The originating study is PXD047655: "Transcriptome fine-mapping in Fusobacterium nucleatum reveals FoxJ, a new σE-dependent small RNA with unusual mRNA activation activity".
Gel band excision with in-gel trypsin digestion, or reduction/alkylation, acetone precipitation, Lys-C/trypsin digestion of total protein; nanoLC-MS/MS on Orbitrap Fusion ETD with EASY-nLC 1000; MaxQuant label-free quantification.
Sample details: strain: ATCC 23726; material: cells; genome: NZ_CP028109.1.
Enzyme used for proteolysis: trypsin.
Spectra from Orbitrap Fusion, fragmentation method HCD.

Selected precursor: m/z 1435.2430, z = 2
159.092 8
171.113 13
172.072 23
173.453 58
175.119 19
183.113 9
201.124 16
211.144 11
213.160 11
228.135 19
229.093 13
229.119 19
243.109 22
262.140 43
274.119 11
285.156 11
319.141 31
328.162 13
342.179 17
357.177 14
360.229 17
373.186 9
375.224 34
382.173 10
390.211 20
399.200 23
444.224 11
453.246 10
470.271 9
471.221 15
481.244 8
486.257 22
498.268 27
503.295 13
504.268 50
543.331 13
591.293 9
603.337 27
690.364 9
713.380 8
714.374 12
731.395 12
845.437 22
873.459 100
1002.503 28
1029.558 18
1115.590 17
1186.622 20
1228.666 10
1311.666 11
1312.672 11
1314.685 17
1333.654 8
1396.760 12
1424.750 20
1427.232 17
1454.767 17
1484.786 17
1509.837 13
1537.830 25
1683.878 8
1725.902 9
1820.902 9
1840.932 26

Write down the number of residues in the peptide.
26 amino acid residues.

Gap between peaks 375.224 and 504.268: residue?
That is a gap of 129.044, so it matches glutamate (E) (residue mass 129.043).

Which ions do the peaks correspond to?
262.14 (y2 +DK) | 375.22 (y3 +I) | 504.27 (y4 +E) | 603.34 (y5 +V) | 731.40 (y6 +Q) | 845.44 (y7 +N) | 1029.56 (y9 +AL) | 1186.62 (y21^2+) | 171.11 (b2 +AV) | 285.16 (b3 +N) | 399.20 (b4 +N) | 498.27 (b5 +V) | 1311.67 (b12) | 1424.75 (b13 +L) | 1537.83 (b14 +L) | 1725.90 (b16 +GM) | 1840.93 (b17 +D) | 486.26 (y4-18) | 713.38 (y6-18) | 714.37 (y6-17) | 382.17 (b4-17) | 481.24 (b5-17) | 470.27 (a5) | 1396.76 (a13) | 1509.84 (a14) | 328.16 (int VNN) | 342.18 (int NQV) | 357.18 (int QVE) | 471.22 (int NQVE) | 1312.67 (b12 isotope)

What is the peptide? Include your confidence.
AVNNVNTEIREALLGMDALNQVEIDK (confident)

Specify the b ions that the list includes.
b2, b3, b4, b5, b12, b13, b14, b16 and b17.

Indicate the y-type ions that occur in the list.
y2, y3, y4, y5, y6, y7, y9 and y21.

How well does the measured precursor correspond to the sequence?
The error is +2.2 ppm, given a calculated m/z of 1435.2398.